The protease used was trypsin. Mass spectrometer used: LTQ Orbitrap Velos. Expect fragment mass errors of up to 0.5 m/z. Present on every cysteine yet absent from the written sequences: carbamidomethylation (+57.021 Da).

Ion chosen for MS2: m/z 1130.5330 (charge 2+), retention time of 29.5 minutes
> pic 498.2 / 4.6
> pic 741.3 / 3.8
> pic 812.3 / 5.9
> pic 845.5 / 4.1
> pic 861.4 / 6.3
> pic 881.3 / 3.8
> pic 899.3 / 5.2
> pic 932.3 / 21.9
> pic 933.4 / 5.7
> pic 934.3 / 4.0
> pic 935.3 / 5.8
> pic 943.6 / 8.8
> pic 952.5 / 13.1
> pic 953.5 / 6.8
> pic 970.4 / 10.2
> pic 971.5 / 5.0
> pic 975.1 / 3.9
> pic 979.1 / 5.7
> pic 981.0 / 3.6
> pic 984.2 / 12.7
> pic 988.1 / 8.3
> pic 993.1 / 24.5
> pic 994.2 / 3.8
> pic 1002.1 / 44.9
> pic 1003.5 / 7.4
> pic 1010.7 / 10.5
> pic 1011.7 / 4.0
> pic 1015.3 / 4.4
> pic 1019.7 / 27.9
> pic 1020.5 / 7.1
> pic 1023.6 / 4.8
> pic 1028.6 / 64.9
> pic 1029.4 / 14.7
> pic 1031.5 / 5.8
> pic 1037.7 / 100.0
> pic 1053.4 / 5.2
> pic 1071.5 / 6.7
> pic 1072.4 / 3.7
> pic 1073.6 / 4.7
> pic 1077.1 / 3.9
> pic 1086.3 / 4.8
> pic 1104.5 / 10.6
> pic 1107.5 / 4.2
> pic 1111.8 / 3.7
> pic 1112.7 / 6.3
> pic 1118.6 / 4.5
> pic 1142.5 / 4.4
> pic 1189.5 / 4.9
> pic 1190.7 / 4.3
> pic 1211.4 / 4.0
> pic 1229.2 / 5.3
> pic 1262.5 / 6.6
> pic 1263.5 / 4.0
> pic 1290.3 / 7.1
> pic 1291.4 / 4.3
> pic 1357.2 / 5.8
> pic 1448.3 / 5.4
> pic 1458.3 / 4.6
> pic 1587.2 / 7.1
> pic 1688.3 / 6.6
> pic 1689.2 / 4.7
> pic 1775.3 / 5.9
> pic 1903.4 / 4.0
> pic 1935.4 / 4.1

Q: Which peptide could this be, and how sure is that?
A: NPLGDDEASATASKTETSQVAPA
ID confidence: 0.99

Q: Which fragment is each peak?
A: b21^2 1037.7, b21-18^2 1028.6, b20^2 1002.1, b20-18^2 993.1, b19^2 or b10-18 952.5, b10 970.4, b19-18^2 943.6, b11 1071.5, b8 812.3, y10 1031.5, b11-18 1053.4, b9 899.3, b10 isotope 971.5, y12 1189.5, y22^2 1073.6, y11 1118.6, b12 1142.5, y12 isotope 1190.7, b13-18 1211.4, b9-18 881.3, b7 741.3, b11 isotope 1072.4